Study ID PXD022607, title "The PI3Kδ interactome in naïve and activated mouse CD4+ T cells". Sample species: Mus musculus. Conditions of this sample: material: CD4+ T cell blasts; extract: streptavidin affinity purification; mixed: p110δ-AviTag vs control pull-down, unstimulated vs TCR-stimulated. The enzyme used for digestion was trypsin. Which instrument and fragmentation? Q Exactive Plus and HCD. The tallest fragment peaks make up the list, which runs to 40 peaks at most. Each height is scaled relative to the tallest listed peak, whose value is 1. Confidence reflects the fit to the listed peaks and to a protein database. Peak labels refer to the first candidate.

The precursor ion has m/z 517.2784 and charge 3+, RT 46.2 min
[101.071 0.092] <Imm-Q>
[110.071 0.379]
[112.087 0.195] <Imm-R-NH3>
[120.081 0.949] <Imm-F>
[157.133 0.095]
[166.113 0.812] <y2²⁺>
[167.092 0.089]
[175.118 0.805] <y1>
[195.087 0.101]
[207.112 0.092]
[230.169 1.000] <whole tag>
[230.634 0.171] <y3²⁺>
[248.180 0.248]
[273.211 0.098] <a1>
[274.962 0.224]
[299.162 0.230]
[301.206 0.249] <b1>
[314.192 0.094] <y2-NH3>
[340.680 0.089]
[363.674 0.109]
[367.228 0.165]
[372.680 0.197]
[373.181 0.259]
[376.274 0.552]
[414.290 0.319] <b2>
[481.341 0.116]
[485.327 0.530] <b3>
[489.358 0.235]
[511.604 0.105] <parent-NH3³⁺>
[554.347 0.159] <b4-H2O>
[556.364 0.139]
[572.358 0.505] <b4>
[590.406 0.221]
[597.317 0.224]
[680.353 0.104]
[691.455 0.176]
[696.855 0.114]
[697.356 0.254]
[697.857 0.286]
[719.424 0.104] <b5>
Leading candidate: (+229.16)-ALASFNQEERR
Probability: 0.99
Also possible: none
Mods: a TMT 6/10/11-plex tag on the N-terminus | Precursor mass error: -5.0 ppm | Share of listed intensity explained: 57% | Backbone bonds with an ion: 8 of 10 | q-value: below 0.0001